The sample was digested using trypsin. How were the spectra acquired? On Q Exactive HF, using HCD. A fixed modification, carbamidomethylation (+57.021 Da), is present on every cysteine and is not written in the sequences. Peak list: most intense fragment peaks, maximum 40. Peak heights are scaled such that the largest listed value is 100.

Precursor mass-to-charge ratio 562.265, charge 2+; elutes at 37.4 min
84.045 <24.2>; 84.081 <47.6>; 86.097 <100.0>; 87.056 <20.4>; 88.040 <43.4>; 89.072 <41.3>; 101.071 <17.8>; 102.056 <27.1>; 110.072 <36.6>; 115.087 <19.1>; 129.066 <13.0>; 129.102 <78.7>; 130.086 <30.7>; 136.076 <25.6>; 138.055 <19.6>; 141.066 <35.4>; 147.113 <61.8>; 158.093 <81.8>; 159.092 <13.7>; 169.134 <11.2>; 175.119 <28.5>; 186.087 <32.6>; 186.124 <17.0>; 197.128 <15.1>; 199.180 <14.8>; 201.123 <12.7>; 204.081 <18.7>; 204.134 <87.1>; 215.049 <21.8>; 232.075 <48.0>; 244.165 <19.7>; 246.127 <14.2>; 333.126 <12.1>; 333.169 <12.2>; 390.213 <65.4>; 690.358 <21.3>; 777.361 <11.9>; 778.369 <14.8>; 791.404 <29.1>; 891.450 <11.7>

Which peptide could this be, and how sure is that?
NAM[Oxidation]TSNVWGK
Probability: 0.99

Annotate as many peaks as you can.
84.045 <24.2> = ?; 84.081 <47.6> = immonium K-NH3; 86.097 <100.0> = ?; 87.056 <20.4> = a1+; 88.040 <43.4> = ?; 89.072 <41.3> = ?; 101.071 <17.8> = ?; 102.056 <27.1> = ?; 110.072 <36.6> = ?; 115.087 <19.1> = ?; 129.066 <13.0> = ?; 129.102 <78.7> = y1-H2O+; 130.086 <30.7> = y1-NH3+; 136.076 <25.6> = ?; 138.055 <19.6> = ?; 141.066 <35.4> = ?; 147.113 <61.8> = y1+; 158.093 <81.8> = a2+; 159.092 <13.7> = immonium W; 169.134 <11.2> = ?; 175.119 <28.5> = ?; 186.087 <32.6> = b2+; 186.124 <17.0> = y2-H2O+; 197.128 <15.1> = ?; 199.180 <14.8> = ?; 201.123 <12.7> = ?; 204.081 <18.7> = ?; 204.134 <87.1> = y2+; 215.049 <21.8> = ?; 232.075 <48.0> = ?; 244.165 <19.7> = ?; 246.127 <14.2> = ?; 333.126 <12.1> = b3+; 333.169 <12.2> = ?; 390.213 <65.4> = y3+; 690.358 <21.3> = y6+; 777.361 <11.9> = ?; 778.369 <14.8> = ?; 791.404 <29.1> = y7+; 891.450 <11.7> = ?

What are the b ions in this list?
b2 and b3.